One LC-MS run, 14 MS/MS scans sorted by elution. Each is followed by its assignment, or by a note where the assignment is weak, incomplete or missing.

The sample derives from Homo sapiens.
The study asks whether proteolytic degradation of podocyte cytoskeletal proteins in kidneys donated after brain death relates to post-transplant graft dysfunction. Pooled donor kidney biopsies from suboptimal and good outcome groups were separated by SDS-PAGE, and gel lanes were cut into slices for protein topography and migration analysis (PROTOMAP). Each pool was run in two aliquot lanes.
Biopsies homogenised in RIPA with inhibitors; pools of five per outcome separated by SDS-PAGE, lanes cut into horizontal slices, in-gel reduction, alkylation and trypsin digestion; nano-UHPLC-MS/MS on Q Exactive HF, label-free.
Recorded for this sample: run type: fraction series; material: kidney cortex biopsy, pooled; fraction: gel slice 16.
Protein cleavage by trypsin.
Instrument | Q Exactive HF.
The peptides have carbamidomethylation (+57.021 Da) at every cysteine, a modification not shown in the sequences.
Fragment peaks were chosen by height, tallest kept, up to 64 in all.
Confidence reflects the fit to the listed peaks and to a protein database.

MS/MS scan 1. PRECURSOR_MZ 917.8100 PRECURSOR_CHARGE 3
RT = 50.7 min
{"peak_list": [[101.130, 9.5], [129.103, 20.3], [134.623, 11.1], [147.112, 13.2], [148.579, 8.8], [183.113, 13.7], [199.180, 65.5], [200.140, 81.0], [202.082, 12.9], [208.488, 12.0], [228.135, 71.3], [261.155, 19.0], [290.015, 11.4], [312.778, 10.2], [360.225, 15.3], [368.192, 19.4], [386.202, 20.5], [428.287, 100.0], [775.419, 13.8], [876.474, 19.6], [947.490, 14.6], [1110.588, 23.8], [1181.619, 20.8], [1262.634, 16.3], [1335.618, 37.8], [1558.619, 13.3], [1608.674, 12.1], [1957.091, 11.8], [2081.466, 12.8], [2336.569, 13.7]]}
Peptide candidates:
#1 NLGTVGAVALDCKGN(deam)VAYATSTGGIVNK | 45%
#2 NLGTVGAVALDCKGNVAYATSTGGIVNK at M+1 | 45%
Measured neutral mass: 2750.408 Da
Identified fragments for the first candidate:
200.140  a2
228.135  b2
1110.588  y11
1181.619  y12
386.202  b4
129.103  y1-H2O
876.474  y9
368.192  b4-H2O
261.155  y2
1262.634  y26++
360.225  y3
775.419  y8
147.112  y1

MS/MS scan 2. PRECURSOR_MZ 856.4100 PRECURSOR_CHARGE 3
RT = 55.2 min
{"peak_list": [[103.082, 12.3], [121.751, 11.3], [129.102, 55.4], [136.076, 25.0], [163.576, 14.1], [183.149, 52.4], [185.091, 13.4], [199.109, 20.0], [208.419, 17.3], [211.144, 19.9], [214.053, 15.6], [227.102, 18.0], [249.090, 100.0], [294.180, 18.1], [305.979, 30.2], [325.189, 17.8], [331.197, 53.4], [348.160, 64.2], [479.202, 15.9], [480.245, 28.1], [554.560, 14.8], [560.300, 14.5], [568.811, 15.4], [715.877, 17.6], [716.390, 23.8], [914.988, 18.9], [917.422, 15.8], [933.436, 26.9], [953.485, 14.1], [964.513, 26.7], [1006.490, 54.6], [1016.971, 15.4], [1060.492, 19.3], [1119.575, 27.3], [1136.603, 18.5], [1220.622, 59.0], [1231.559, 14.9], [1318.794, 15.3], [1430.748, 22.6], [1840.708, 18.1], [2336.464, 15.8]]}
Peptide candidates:
#1 TM(ox)VVSGAAGACGSVAGQIGHFLGCSR at M+1 | 90%
PTMs: oxidation on M2; Chemical formula: C105H172N34O35S3; Explained intensity: 25%; Cleavages seen: 7 of 25; Measured neutral mass: 2566.208 Da (M+1 peak); Order taken from the database: T1-M2, G6-A8, G9-I18, G19-L22, G23-R26
Identified fragments:
249.090  b2
348.160  b3
933.436  y8
1060.492  y22++
479.202  y4
917.422  y18++
1016.971  y21++
185.091  b2-CH4SO

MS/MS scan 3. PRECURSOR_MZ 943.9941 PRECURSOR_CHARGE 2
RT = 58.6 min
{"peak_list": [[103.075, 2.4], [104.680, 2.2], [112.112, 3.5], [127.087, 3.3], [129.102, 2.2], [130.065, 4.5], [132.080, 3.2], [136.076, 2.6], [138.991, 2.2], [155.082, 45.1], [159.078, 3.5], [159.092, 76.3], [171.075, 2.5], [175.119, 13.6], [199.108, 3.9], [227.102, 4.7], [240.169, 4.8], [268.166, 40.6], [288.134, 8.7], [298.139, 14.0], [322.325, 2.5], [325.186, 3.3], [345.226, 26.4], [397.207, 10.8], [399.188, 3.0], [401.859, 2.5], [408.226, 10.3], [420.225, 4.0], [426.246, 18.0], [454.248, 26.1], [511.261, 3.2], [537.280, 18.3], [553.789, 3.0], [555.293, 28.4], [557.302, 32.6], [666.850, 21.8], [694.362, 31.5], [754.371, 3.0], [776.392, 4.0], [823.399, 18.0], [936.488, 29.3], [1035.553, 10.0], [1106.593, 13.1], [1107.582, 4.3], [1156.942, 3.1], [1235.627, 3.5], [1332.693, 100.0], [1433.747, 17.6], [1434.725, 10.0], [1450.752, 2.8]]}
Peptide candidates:
#1 (+26)-AGLWTPEAVIEHPDAVR | 90%
PTMs: an acetaldehyde adduct on the N-terminus; Explained intensity: 85%; Cleavages seen: 13 of 16; Measured neutral mass: 1885.974 Da; Order taken from the database: A1-G2, P13-D14, A15-V16
Identified fragments:
1332.693  y12
159.092  immonium W
155.082  b2
268.166  b3
557.302  y5
694.362  y6
936.488  y8
555.293  b5
345.226  y3
454.248  b4
666.850  y12++
537.280  b5-H2O
823.399  y7
1433.747  y13
298.139  int. PEA
175.119  y1
1106.593  y10
397.207  int. PEAV
1035.553  y9
288.134  int. WT
240.169  a3
227.102  int. PE
199.108  int. TP
1235.627  y11
127.087  a2
399.188  int. TPEA

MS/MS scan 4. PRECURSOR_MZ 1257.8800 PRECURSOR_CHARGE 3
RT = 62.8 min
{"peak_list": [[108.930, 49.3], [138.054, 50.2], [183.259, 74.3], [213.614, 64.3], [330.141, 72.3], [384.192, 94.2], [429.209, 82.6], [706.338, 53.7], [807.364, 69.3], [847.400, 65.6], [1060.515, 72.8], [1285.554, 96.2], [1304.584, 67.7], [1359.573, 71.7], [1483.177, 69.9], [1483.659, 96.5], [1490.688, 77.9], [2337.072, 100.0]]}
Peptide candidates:
#1 AGSNVM(ox)QTFTFSASEDN(deam)MESKWEDVNAAACDLAR at M+2 | 25%
#2 AGSNVMQTFTFSASEDNM(ox)ESKWEDVNAAACDLAR at M+3 | 25%
#3 AGSNVM(ox)QTFTFSASEDNMESKWEDVNAAACDLAR at M+3 | 10%
#4 another sequence or form | 40%
Measured neutral mass: 3770.618 Da (M+2 peak)
Identified fragments for the first candidate:
1285.554  y23++
429.209  b5
1490.688  y13
1060.515  y10
330.141  b4
1304.584  y12
847.400  y8

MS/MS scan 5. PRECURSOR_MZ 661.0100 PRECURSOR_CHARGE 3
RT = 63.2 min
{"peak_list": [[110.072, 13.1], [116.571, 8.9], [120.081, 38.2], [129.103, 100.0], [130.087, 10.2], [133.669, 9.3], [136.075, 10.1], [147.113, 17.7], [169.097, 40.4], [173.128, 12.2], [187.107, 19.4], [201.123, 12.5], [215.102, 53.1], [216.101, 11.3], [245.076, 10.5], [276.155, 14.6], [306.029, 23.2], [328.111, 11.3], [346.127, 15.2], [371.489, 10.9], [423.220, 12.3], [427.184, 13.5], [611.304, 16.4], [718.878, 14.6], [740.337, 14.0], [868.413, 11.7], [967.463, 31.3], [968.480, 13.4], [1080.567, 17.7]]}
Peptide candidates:
#1 VDETVLDKIVQETSFEK at M+1 | 99%
PTMs: none; Chemical formula: C87H142N20O32; Explained intensity: 72%; Cleavages seen: 10 of 16; Measured neutral mass: 1980.008 Da (M+1 peak); Order taken from the database: V1-D2, E3-V5, L6-K8, T13-S14
Identified fragments:
129.103  y1-H2O
215.102  b2
120.081  immonium F
967.463  y8
187.107  a2
1080.567  y9
147.113  y1
611.304  y5
718.878  y12++
276.155  y2
740.337  y6
427.184  b4-H2O
201.123  int. TV
423.220  y3
173.128  int. TV-CO
868.413  y7
245.076  int. DE
130.087  y1-NH3

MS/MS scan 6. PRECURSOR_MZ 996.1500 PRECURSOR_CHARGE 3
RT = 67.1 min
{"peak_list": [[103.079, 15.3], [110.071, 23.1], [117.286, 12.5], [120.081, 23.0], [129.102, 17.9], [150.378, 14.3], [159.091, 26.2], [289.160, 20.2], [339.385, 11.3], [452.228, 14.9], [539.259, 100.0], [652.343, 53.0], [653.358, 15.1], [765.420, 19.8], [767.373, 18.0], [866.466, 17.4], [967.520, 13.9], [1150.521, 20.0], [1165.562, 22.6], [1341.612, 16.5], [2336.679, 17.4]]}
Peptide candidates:
#1 IAENFKVFDFELSSQDM(ox)TTLLSYNR at M+2 | 70%
#2 IAEN(deam)FKVFDFELSSQDM(ox)TTLLSYNR at M+1 | 15%
#3 another sequence or form | 15%
Measured neutral mass: 2985.428 Da (M+2 peak)
Identified fragments for the first candidate:
539.259  y4
652.343  y5
120.081  immonium F
289.160  y2
765.420  y6
866.466  y7
452.228  y3
967.520  y8

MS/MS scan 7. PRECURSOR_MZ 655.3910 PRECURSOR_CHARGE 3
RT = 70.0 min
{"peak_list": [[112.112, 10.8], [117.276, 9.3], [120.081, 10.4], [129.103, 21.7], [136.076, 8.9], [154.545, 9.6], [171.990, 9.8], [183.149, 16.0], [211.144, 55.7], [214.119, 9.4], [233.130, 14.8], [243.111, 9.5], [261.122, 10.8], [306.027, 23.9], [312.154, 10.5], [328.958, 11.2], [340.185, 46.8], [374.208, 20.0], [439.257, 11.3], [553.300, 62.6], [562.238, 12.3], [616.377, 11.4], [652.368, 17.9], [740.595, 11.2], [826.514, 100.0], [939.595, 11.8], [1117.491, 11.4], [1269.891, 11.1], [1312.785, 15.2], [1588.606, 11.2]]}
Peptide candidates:
#1 (+26)-IAEVGGVPYLLPLVNQKK | 40%
#2 another sequence or form | 60%
Measured neutral mass: 1963.151 Da
Identified fragments:
826.514  y7
553.300  b6
211.144  b2
340.185  b3
129.103  y1-H2O
374.208  int. PYL
652.368  b7
183.149  a2
1312.785  y11
233.130  int. PY-CO
939.595  y8
616.377  y5
439.257  b4
261.122  int. PY
112.112  a1
243.111  int. NQ
214.119  int. VN
136.076  immonium Y

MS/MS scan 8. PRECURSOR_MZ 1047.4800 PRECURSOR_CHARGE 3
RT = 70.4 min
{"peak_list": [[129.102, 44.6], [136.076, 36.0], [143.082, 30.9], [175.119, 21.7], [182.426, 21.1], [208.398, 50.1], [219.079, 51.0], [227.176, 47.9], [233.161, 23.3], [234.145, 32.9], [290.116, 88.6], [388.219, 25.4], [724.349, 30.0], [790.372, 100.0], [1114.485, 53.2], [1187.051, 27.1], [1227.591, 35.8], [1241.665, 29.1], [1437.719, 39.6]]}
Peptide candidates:
#1 SMAMSEDFVMEMGKQPIIFENPMYSAR at M+1 | 90%
PTMs: none; Chemical formula: C136H211N33O42S5; Explained intensity: 51%; Cleavages seen: 7 of 26; Measured neutral mass: 3139.418 Da (M+1 peak); Order taken from the database: S1-M2, M4-Q15, P16-I17, F19-N21, P22-A26
Identified fragments:
290.116  b3
1114.485  y9
219.079  b2
227.176  int. II
1437.719  y12
136.076  immonium Y
1227.591  y10
724.349  y6
175.119  y1

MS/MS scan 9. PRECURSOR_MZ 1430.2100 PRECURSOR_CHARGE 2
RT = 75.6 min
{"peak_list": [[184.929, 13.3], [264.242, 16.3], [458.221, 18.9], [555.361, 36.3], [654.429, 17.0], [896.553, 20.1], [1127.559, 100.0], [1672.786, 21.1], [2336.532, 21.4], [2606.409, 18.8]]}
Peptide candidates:
#1 ESQIFPPTTGGAELMCQDLEVPLLGR at M+1 | 60%
#2 another sequence or form | 40%
Measured neutral mass: 2858.405 Da (M+1 peak)
Identified fragments:
1127.559  y21++
555.361  y5
896.553  y8
458.221  b4
654.429  y6

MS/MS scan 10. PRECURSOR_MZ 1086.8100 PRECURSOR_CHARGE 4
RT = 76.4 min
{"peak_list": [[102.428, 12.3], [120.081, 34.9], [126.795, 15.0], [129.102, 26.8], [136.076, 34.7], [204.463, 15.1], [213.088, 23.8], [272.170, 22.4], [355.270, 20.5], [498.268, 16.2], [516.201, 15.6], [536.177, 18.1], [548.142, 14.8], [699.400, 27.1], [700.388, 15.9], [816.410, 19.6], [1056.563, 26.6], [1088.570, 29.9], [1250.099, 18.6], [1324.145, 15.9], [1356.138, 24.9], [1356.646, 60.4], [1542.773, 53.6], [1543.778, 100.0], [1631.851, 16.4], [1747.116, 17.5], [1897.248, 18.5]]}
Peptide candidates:
#1 KLLPTLDQNFQVAYPDYCPLLIM(ox)TDASLVDLNTRMEK at M+2 | 30%
#2 KLLPTLDQNFQVAYPDYCPLLIMTDASLVDLNTRM(ox)EK at M+2 | 25%
#3 another sequence or form | 45%
Measured neutral mass: 4343.211 Da (M+2 peak)
Identified fragments for the first candidate:
1356.646  y23++ iso1
120.081  immonium F
136.076  immonium Y
1088.570  y19++
699.400  b12++
129.102  y1-H2O
1056.563  y19-CH4SO++
1356.138  y23++
355.270  b3
1250.099  y21++
536.177  int. PDYC
1631.851  b14
1324.145  y23-CH4SO++

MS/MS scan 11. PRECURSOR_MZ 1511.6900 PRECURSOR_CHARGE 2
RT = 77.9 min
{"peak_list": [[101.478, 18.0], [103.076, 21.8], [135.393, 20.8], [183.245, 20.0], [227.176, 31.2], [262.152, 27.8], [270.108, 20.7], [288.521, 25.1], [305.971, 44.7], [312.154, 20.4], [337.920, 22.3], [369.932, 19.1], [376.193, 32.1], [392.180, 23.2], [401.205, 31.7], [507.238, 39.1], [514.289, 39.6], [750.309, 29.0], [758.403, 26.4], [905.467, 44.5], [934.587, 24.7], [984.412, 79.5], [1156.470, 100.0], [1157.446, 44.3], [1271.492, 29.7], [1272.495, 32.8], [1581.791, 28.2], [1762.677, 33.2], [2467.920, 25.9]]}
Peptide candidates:
#1 LLASEIYDILQSSNMADGDSFNEMNSR at M+2 | 50%
#2 LLASEIYDILQSSN(deam)MADGDSFNEMNSR at M+1 | 35%
Measured neutral mass: 3021.365 Da (M+2 peak)
Identified fragments for the first candidate:
1156.470  y10
984.412  y8
905.467  b8
514.289  b5
507.238  y4
1272.495  y11 iso1
376.193  y3
401.205  int. LASE
227.176  b2
1271.492  y11
750.309  y6
262.152  y2
392.180  int. IYD

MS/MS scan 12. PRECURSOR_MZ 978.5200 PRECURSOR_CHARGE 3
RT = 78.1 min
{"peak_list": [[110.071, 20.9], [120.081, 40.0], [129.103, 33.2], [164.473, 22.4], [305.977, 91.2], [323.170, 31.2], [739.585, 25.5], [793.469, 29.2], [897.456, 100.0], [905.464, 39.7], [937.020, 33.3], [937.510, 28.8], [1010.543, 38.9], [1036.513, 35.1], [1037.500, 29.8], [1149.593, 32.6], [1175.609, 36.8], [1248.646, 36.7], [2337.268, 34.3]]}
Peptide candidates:
#1 LEPGSVCAVFGLGGVGLAVIMGCKVAGASR at M+1 | 60%
#2 another sequence or form | 40%
Measured neutral mass: 2932.538 Da (M+1 peak)
Identified fragments:
120.081  immonium F
905.464  y9
1010.543  y21++
1175.609  y24++
1248.646  y12
1036.513  y10
937.020  y20++
1149.593  y11

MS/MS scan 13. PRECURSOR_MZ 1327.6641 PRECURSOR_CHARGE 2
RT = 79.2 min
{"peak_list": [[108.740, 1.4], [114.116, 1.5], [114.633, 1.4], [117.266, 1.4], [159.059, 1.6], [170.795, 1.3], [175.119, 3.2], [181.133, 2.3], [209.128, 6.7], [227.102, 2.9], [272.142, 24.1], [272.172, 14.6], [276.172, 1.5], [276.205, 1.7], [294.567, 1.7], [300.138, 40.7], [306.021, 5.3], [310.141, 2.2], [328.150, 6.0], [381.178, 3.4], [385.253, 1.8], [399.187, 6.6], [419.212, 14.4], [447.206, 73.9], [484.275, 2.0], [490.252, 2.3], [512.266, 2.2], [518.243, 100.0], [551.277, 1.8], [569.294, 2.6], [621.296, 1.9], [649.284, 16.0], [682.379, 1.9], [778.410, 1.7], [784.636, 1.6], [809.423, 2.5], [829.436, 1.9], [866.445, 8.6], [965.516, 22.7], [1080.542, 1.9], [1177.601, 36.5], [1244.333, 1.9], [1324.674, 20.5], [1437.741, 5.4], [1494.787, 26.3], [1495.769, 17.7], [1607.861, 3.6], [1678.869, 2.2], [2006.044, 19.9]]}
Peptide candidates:
#1 (+26)-CLFAMPETAIGLFPDVGGGYFLPR | 90%
PTMs: an acetaldehyde adduct on the N-terminus; Explained intensity: 88%; Cleavages seen: 17 of 23; Measured neutral mass: 2653.314 Da; Order taken from the database: C1-L2, P6-T8, G18-F21
Identified fragments:
518.243  b4
447.206  b3
300.138  b2
1177.601  y11
1494.787  y14
272.142  a2
965.516  y9
1324.674  y12
2006.044  y19
649.284  b5
272.172  y2
419.212  a3
866.445  y8
399.187  int. PETA
328.150  int. PET
1437.741  y13
1607.861  y15
175.119  y1
227.102  int. PE
569.294  int. PETAIG
809.423  y7
490.252  a4
310.141  int. PET-H2O
1678.869  y16
1080.542  y10
385.253  y3
159.059  a1

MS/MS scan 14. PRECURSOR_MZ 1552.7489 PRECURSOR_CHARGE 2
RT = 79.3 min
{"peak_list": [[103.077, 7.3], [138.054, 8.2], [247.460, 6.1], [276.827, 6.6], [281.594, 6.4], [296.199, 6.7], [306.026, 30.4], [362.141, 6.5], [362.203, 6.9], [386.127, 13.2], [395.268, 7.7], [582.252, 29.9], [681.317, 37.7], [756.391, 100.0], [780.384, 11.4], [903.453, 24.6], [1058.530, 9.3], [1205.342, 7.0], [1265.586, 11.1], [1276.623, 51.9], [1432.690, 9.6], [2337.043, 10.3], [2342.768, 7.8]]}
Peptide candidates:
#1 (ac)-DNNPVVVLENELMYGVPFEFPPEAQSK | 35%
#2 another sequence or form | 65%
Measured neutral mass: 3103.483 Da
Identified fragments:
756.391  y7
1276.623  y11
681.317  b6
582.252  b5
903.453  y8
386.127  b3
780.384  b7
1265.586  b11
1432.690  y13
362.203  y3